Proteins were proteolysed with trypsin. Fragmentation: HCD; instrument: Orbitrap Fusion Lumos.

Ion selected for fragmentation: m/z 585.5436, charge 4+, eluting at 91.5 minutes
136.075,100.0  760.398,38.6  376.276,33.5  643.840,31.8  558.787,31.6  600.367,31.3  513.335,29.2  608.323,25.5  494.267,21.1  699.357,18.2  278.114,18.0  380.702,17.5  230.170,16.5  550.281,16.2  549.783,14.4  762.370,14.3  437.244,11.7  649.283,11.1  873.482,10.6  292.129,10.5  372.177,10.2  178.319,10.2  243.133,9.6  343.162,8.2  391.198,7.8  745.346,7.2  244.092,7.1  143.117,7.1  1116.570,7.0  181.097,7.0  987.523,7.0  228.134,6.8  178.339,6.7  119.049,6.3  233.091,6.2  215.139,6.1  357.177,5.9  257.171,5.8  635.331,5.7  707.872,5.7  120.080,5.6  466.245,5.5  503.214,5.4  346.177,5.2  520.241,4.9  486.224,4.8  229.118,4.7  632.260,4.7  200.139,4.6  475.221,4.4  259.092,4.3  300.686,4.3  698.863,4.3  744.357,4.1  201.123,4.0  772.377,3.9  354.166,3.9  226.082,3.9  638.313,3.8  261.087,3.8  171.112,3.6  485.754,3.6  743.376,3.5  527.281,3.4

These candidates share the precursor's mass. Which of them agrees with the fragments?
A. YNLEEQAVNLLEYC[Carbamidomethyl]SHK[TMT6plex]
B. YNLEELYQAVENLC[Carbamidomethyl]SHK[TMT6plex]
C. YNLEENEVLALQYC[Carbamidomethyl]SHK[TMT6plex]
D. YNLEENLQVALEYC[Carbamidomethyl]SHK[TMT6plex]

Candidate B.

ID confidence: 99%
Annotation: 136.08 Y immonium, 143.12 AV-CO internal, 171.11 AV internal, 200.14 NL-CO internal, 201.12 VE-CO internal, 215.14 LE-CO internal, 226.08 EN-H2O internal, 228.13 NL internal, 229.12 VE internal, 230.17 intact tag, 243.13 LE internal, 244.09 EN internal, 257.17 y2++, 259.09 EE internal, 261.09 b2-NH3+, 278.11 b2+, 292.13 YQ internal, 300.69 y3++, 343.16 VEN internal, 354.17 LEE-H2O internal, 357.18 NLE internal, 372.18 LEE internal, 376.28 y1+, 380.70 y4++, 391.20 b3+, 437.24 y5++, 485.75 y6-NH3++, 486.22 NLEE internal, 494.27 y6++, 503.21 b4-NH3+, 513.34 y2+, 520.24 b4+, 549.78 y7-H2O++, 550.28 y7-H2O++ iso1, 558.79 y7++, 600.37 y3+, 608.32 y8++, 632.26 b5-NH3+, 635.33 y9-NH3++, 643.84 y9++, 649.28 b5+, 698.86 y10-H2O++, 699.36 y10-NH3++, 707.87 y10++, 743.38 y4-NH3+, 744.36 b6-H2O+, 745.35 b6-NH3+, 760.40 y4+, 762.37 b6+, 873.48 y5+, 987.52 y6+, 1116.57 y7+